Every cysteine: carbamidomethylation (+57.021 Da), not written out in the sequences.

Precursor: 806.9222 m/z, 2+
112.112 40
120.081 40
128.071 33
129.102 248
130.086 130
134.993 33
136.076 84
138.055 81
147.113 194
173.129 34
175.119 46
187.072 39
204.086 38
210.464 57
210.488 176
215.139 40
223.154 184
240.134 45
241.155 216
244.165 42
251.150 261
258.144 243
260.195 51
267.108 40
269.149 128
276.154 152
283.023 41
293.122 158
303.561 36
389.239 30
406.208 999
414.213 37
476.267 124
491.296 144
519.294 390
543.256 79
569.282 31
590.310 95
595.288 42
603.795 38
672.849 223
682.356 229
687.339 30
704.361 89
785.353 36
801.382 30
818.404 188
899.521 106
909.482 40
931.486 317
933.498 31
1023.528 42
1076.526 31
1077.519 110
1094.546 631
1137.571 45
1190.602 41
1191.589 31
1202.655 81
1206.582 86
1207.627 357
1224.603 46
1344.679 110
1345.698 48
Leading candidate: [Delta:H(2)C(2)]-LEHLYLNNNSIEK
Match confidence: 90%
Runners-up: n/a
Mass error: +2.6 ppm; Explained intensity: 83%; Backbone bonds with an ion: 11 of 12; From protein: Prolargin (PRELP, P51888); Residues: 313-325; Measured neutral mass: 1611.830 Da; Residues the ladder does not order: L1-E2
Fragment assignments:
112.112 40 a1
120.081 40 none
128.071 33 none
129.102 248 y1-H2O
130.086 130 y1-NH3
134.993 33 none
136.076 84 imm Y
138.055 81 none
147.113 194 y1
173.129 34 none
175.119 46 none
187.072 39 none
204.086 38 none
210.464 57 none
210.488 176 none
215.139 40 none
223.154 184 int HL-CO
240.134 45 none
241.155 216 a2
244.165 42 none
251.150 261 int HL
258.144 243 y2-H2O
260.195 51 none
267.108 40 int EH
269.149 128 b2
276.154 152 y2
283.023 41 none
293.122 158 none
303.561 36 none
389.239 30 y3
406.208 999 b3
414.213 37 int HLY
476.267 124 y4
491.296 144 a4
519.294 390 b4
543.256 79 int EHLY
569.282 31 b9^2
590.310 95 y5
595.288 42 none
603.795 38 b10-H2O^2
672.849 223 y11^2
682.356 229 b5
687.339 30 y6-NH3
704.361 89 y6
785.353 36 none
801.382 30 y7-NH3
818.404 188 y7
899.521 106 none
909.482 40 b7
931.486 317 y8
933.498 31 none
1023.528 42 b8
1076.526 31 y9-H2O
1077.519 110 y9-NH3
1094.546 631 y9
1137.571 45 b9
1190.602 41 y10-NH3
1191.589 31 none
1202.655 81 none
1206.582 86 b10-H2O
1207.627 357 y10
1224.603 46 b10
1344.679 110 y11
1345.698 48 none

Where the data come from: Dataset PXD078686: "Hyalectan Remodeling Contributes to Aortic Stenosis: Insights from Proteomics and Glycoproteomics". The sample originates from Homo sapiens. Sample conditions: material: aortic valve leaflet; extract: 4 M guanidine hydrochloride extract (core matrisome), deglycosylated. The peptides come from proteins digested with trypsin. Instrument: Q Exactive HF; fragmentation: HCD.